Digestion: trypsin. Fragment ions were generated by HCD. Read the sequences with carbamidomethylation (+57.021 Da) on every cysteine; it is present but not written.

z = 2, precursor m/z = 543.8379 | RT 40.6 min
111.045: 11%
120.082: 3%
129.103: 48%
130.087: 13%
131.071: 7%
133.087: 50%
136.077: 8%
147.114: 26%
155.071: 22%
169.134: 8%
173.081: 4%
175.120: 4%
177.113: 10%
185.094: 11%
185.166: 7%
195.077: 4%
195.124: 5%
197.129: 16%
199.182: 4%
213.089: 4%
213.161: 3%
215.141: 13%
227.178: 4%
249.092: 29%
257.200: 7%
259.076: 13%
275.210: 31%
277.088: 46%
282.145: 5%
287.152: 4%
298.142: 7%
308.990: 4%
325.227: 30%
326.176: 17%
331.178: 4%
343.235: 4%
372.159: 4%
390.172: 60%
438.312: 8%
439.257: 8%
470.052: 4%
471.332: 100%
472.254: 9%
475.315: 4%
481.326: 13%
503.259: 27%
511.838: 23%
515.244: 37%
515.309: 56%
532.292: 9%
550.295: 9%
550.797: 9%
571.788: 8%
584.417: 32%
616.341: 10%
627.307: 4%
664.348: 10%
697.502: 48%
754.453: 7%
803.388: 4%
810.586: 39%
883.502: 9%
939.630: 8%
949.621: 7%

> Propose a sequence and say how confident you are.
#1 M[+15.9949]ELLIPVKK	99%

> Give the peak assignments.
147.11 = y(1), 275.21 = y(2), 471.33 = y(4), 584.42 = y(5), 697.50 = y(6), 810.59 = y(7), 939.63 = y(8), 277.09 = b(2), 390.17 = b(3), 503.26 = b(4), 616.34 = b(5), 129.10 = y(1)-18, 130.09 = y(1)-17, 257.20 = y(2)-18, 213.09 = b(2)-64, 259.08 = b(2)-18, 326.18 = b(3)-64, 372.16 = b(3)-18, 439.26 = b(4)-64, 249.09 = a(2), 511.84 = parent-64^2, 169.13 = internal-PV-28, 197.13 = internal-PV, 199.18 = internal-LL-28, 227.18 = internal-LL, 325.23 = internal-PVK, 438.31 = internal-IPVK

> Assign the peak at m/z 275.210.
The m/z 275.210 peak is y(2), meaning the last 2 residues (KK), charge 1+.

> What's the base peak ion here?
The peak at m/z 471.332 belongs to y(4), i.e. the last 4 residues (PVKK), charge 1+.

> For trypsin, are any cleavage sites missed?
Count: 1. Location: after K8.

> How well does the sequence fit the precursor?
+8.6 ppm, based on a calculated m/z of 543.8332.